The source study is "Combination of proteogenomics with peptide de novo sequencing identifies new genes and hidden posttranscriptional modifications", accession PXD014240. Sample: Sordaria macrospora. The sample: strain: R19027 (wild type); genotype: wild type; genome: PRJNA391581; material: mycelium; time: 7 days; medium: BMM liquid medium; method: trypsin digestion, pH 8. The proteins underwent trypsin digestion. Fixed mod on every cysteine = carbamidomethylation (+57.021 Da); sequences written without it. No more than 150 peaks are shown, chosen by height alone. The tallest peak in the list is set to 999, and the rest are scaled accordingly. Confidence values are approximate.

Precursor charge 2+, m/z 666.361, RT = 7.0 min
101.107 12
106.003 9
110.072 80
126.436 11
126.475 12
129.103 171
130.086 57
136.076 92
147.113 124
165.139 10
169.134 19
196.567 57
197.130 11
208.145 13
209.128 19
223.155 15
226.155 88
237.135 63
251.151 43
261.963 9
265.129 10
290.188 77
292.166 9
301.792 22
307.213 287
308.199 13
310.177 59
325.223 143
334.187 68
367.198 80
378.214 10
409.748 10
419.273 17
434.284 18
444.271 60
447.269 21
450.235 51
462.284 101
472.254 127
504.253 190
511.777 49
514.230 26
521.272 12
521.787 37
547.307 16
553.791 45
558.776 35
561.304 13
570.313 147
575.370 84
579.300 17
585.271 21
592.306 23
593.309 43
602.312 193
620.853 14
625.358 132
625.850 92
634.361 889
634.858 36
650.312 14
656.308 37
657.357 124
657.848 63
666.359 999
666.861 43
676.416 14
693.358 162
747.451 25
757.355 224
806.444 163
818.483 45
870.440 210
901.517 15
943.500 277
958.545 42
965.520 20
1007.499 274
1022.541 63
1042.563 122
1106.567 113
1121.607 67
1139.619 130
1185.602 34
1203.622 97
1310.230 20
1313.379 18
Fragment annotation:
y1	147.113
y2	310.177
y3	367.198
y4	514.230
y5	585.271
y6	656.308
y7	757.355
y8	870.440
y9	1007.499
y9++	504.253
y10	1106.567
y10++	553.791
y11	1203.622
y11++	602.312
b2	226.155
b3	325.223
b4	462.284
b5	575.370
b6	676.416
b7	747.451
b8	818.483
b8++	409.748
b9	965.520
b10	1022.541
b10++	511.777
b11	1185.602
b11++	593.309
y1-H2O	129.103
y1-NH3	130.086
y2-H2O	292.166
y4-CH4SO	450.235
y5-CH4SO	521.272
y6-CH4SO	592.306
y7-CH4SO	693.358
y8-CH4SO	806.444
y9-CH4SO	943.500
y9-CH4SO++	472.254
y10-CH4SO	1042.563
y10-CH4SO++	521.787
y11-CH4SO	1139.619
y11-CH4SO++	570.313
b2-H2O	208.145
b2-NH3	209.128
b3-H2O	307.213
b3-NH3	308.199
b4-H2O	444.271
b10-CH4SO	958.545
b11-CH4SO	1121.607
a1	101.107
a4	434.284
prec-CH4SO++	634.361
prec-H2O++	657.357
prec-NH3++	657.848
prec++	666.359
internal PV-CO	169.134
internal PV	197.130
internal HL-CO	223.155
internal VH	237.135
internal HL	251.151
internal PVH	334.187
internal PVHL	447.269
imm. H	110.072
imm. Y	136.076
prec-CH4SO++ isotope	634.858
prec++ isotope	666.861
Best match: KPVHLTAAM(+15.99)GYK
Match probability: 99%
Modified residues: oxidation on M9; Elemental formula: C60H98N16O16S; Calculated monoisotopic mass: 1330.7067 Da; Measured neutral mass: 1330.707 Da; Order not shown by the fragments: none